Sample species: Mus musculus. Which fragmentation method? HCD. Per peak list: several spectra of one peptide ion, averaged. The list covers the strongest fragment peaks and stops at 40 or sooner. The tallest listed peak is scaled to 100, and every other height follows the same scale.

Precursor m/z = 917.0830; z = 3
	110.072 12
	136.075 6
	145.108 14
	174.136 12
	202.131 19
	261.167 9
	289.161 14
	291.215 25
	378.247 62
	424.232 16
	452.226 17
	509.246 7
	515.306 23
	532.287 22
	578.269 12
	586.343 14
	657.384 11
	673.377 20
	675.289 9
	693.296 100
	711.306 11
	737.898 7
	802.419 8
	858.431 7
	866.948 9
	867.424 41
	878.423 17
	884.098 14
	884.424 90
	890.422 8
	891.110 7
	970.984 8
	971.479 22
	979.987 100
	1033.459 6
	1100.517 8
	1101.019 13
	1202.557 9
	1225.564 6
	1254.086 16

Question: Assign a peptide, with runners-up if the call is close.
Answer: (+144.10)-GSYGS(+79.97)DPEEEEYRQQLAAHSK(+144.10) 99%

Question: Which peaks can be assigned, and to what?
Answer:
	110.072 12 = H immonium
	136.075 6 = Y immonium
	145.108 14 = cleaved tag
	174.136 12 = a1
	202.131 19 = b1
	261.167 9 = a2
	289.161 14 = b2
	291.215 25 = y1
	378.247 62 = y2
	424.232 16 = a3
	452.226 17 = b3
	509.246 7 = b4
	515.306 23 = y3
	532.287 22 = n/a
	578.269 12 = b5-H3PO4
	586.343 14 = y4
	657.384 11 = y5
	673.377 20 = y10++
	675.289 9 = n/a
	693.296 100 = b6-H3PO4
	711.306 11 = n/a
	737.898 7 = y11++
	802.419 8 = y12++
	858.431 7 = y13-NH3++
	866.948 9 = y13++
	867.424 41 = n/a
	878.423 17 = n/a
	884.098 14 = n/a
	884.424 90 = precursor-H3PO4+++
	890.422 8 = n/a
	891.110 7 = n/a
	970.984 8 = y15-H2O++
	971.479 22 = y15-NH3++
	979.987 100 = y15++
	1033.459 6 = b17-H3PO4++
	1100.517 8 = y18-H3PO4++
	1101.019 13 = y18-H3PO4++ isotope
	1202.557 9 = n/a
	1225.564 6 = y20-H3PO4++
	1254.086 16 = n/a

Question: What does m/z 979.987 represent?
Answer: The signal at m/z 979.987 corresponds to y15++, namely the last 15 residues (PEEEEYRQQLAAHSK), charge 2+.

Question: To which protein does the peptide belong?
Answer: Tight junction protein 2 (Tjp2, Q9Z0U1), residues 1132 to 1152.

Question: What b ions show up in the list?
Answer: b1, b2, b3 and b4.